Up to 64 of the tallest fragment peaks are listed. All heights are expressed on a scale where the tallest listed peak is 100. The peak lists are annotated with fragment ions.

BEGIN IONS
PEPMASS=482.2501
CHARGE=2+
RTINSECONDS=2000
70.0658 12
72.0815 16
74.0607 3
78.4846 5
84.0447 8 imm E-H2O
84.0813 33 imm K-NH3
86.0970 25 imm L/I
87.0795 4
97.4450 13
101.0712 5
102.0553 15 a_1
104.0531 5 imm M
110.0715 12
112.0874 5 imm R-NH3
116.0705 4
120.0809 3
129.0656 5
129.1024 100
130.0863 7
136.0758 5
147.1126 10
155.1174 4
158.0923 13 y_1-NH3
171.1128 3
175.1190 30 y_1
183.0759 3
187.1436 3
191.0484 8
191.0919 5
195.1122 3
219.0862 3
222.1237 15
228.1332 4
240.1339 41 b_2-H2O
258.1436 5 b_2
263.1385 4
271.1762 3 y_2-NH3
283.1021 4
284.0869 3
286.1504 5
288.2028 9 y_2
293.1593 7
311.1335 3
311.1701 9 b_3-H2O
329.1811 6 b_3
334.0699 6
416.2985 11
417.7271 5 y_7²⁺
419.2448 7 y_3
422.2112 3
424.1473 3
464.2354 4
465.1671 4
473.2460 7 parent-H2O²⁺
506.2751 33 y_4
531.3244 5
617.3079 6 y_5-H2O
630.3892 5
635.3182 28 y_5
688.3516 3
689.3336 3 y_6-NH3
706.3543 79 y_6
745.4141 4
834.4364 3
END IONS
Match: EKAESMLR (99%)
Molecular formula: C39H70N12O14S
Monoisotopic mass: 962.4855 Da
Mass error: +0.1 ppm
Intensity explained: 53%
Backbone bonds with an ion: 7 of 7
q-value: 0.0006
Measured neutral mass: 962.486 Da
Residues whose order the peaks leave open: none

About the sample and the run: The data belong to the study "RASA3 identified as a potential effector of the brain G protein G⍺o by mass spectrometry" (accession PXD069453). Material from Mus musculus was analysed. Experimental condition: material: whole brain lysate immunoprecipitate; treatment: anti-Gαo IP, GDP; dose: 100 µM nucleotide; extract: gel plug in-gel tryptic digest. Proteins were digested with trypsin. Instrument: Q Exactive Plus (fragmentation by HCD).